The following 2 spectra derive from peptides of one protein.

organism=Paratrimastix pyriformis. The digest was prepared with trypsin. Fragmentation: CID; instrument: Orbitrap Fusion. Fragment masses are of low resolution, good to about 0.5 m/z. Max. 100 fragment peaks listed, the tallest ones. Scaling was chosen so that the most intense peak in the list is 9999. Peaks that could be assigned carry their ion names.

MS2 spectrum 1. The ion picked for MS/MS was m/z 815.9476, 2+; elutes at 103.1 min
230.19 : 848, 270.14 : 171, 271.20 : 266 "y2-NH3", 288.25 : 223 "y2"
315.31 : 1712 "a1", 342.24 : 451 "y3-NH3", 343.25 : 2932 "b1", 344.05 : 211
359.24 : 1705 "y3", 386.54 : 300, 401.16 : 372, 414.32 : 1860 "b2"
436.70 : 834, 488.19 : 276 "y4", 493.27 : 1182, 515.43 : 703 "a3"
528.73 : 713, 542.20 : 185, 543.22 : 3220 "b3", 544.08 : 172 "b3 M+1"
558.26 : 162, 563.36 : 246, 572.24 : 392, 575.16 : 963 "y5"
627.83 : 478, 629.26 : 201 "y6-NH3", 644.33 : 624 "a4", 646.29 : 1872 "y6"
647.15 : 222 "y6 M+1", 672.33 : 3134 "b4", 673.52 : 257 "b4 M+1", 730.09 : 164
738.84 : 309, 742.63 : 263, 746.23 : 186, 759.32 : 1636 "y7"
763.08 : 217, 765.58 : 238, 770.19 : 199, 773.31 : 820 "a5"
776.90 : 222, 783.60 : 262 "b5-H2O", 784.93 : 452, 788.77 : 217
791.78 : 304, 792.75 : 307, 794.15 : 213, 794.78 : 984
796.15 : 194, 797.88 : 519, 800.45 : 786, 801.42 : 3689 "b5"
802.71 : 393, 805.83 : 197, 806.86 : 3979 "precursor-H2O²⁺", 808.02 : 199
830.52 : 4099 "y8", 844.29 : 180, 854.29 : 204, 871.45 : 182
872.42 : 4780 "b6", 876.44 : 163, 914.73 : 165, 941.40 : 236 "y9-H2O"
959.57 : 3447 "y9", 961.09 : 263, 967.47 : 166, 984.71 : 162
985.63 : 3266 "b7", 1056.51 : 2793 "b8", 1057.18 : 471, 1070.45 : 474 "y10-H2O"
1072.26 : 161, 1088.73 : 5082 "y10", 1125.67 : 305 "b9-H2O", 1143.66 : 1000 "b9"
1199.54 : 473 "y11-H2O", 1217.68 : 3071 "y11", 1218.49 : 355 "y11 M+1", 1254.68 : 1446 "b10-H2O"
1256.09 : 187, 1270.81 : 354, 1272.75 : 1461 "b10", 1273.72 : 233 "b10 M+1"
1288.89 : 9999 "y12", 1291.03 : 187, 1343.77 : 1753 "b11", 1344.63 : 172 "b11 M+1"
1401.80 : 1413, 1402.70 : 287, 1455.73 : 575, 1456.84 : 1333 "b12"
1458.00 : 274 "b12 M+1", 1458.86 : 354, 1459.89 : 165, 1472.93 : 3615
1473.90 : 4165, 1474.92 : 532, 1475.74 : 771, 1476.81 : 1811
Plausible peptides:
  (+229.16)-IAEEEALASEAIR (almost certain, 99%)

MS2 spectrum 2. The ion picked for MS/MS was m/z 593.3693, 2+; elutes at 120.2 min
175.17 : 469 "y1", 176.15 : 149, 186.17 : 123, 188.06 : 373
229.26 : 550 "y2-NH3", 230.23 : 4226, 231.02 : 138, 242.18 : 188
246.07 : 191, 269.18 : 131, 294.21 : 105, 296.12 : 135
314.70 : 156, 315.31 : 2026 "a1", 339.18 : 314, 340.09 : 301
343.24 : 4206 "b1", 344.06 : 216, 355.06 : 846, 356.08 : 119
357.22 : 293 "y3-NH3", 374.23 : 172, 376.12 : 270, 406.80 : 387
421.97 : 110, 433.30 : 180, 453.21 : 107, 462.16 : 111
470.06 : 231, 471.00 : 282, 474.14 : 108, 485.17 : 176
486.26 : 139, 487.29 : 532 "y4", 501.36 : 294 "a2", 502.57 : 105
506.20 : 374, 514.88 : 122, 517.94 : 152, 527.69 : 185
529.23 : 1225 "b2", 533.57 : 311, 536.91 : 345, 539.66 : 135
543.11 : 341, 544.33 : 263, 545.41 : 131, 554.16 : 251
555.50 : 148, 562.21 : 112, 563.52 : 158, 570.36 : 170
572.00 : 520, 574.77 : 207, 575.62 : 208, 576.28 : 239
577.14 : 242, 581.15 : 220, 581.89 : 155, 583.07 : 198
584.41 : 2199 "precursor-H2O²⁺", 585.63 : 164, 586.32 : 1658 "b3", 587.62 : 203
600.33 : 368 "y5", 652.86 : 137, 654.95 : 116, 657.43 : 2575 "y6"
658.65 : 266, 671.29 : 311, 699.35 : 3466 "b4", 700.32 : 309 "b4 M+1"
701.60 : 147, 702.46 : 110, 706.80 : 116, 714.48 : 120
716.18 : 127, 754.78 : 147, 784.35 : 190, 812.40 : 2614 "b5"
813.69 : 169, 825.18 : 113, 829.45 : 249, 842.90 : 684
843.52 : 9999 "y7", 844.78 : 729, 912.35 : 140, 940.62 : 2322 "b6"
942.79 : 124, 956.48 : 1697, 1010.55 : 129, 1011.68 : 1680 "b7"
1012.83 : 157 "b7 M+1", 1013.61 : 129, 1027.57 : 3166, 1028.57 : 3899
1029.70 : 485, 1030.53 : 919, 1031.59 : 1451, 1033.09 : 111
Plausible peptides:
  (+229.16)-IWGLLQAR (almost certain, 99%)

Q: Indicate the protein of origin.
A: ATP-binding cassette sub-family A member 1 (PAPYR_655, A0ABQ8UU58).